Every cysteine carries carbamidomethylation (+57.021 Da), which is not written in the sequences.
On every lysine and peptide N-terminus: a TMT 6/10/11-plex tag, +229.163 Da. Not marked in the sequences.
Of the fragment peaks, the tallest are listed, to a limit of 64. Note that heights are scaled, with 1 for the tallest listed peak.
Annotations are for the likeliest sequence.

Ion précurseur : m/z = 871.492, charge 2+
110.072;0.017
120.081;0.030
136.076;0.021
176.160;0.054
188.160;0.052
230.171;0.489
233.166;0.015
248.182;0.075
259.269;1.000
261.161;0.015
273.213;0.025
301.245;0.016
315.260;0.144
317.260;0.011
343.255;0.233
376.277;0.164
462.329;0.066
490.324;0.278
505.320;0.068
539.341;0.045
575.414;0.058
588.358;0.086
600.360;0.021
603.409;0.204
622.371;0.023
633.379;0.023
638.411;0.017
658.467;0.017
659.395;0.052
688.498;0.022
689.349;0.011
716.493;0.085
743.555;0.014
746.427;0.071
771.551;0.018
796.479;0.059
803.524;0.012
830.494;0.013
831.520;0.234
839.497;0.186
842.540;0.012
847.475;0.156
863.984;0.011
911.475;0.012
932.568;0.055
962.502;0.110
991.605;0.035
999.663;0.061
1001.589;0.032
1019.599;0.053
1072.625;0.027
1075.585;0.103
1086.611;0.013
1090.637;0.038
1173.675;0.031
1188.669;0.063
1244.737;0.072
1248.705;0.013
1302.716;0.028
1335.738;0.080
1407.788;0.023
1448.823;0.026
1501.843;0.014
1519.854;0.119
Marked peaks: y(1) +K at 376.277; y(2) +E at 505.320; y(6) at 911.475; b(1) +L at 343.255; b(2) +F at 490.324; b(3) +L at 603.409; b(4) +L at 716.493; b(5) +D at 831.520; b(6) +T at 932.568; b(7) +S at 1019.599; b(8) +A at 1090.637; y(3)-CH4SO at 588.358; y(4)-CH4SO at 659.395; y(5)-CH4SO at 746.427; y(6)-CH4SO at 847.475; y(7)-CH4SO at 962.502; y(8)-CH4SO at 1075.585; y(9)-CH4SO at 1188.669; y(10)-CH4SO at 1335.738; b(7)-H2O at 1001.589; b(8)-H2O at 1072.625; b(9)-CH4SO at 1173.675; b(10)-CH4SO at 1302.716; a(1) at 315.260; a(2) at 462.329; a(3) at 575.414; a(4) at 688.498; a(5) at 803.524; a(7) at 991.605; precursor-CH4SO++ at 839.497; Imm-F at 120.081; cleaved tag at 230.171
Sequences that fit:
#1 LFLLDTSAM[Oxidation]EK: 99%
Modifications: oxidation on M9 | Chemical formula: C73[13C]8H134N14[15N]2O23S | Explained intensity: 63% | Cleavages seen: 10 of 10 | Order taken from the database: none

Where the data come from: The sample was prepared from Bacillus subtilis PY79. Experimental condition: strain: PY79; material: mature spores; extract: high pH reversed-phase peptide fraction; fraction: 6. Protease used: trypsin. Mass spectrometer: Orbitrap Fusion.